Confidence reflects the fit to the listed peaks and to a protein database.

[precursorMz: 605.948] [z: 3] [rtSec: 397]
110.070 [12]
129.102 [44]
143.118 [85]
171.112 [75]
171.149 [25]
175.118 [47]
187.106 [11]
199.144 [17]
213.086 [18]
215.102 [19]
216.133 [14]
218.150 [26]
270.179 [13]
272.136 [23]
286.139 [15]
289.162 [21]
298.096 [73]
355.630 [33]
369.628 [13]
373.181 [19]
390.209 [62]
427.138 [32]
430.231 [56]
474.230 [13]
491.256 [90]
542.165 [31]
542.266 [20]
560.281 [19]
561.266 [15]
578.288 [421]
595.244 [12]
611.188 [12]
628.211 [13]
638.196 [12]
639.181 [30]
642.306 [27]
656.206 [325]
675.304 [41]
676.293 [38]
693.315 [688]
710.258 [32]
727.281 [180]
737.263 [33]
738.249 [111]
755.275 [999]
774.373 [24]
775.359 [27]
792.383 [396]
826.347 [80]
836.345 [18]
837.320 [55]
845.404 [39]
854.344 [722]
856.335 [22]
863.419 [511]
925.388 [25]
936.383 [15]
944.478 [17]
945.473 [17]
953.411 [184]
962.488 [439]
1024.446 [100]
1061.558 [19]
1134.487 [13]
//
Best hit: C[Carbamidomethyl]HEDNVVVAVDSTTNR
P(correct): 0.99
Modifications: carbamidomethylation on C1 | Monoisotopic mass: 1814.8217 Da | Share of listed intensity explained: 94% | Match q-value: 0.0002 | Observed mass: 1814.822 Da
Fragment assignments:
110.070	immonium H
143.118	internal VA-CO
171.112	internal VA
171.149	internal VV-CO
175.118	y1
187.106	internal VD-CO
199.144	internal VV
215.102	internal VD
270.179	internal VVA
272.136	y2-NH3
286.139	internal AVD
289.162	y2
298.096	b2
369.628	b6-NH3(2+)
373.181	y3-NH3
390.209	y3
427.138	b3
474.230	y4-NH3
491.256	y4
542.165	b4
560.281	y5-H2O
561.266	y5-NH3
578.288	y5
628.211	a5
638.196	b5-H2O
639.181	b5-NH3
656.206	b5
675.304	y6-H2O
676.293	y6-NH3
693.315	y6
727.281	a6
737.263	b6-H2O
738.249	b6-NH3
755.275	b6
774.373	y7-H2O
775.359	y7-NH3
792.383	y7
826.347	a7
837.320	b7-NH3
845.404	y8-H2O
854.344	b7
863.419	y8
936.383	b8-NH3
944.478	y9-H2O
945.473	y9-H2O 13C
953.411	b8
962.488	y9
1024.446	b9
1061.558	y10

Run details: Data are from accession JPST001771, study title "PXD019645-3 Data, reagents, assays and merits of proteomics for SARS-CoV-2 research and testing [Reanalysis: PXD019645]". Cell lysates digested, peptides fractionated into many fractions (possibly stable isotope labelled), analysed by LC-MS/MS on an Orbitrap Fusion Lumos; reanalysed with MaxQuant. Experimental condition: material: cells. Proteolysis was carried out with trypsin. Data were collected on Orbitrap Fusion Lumos.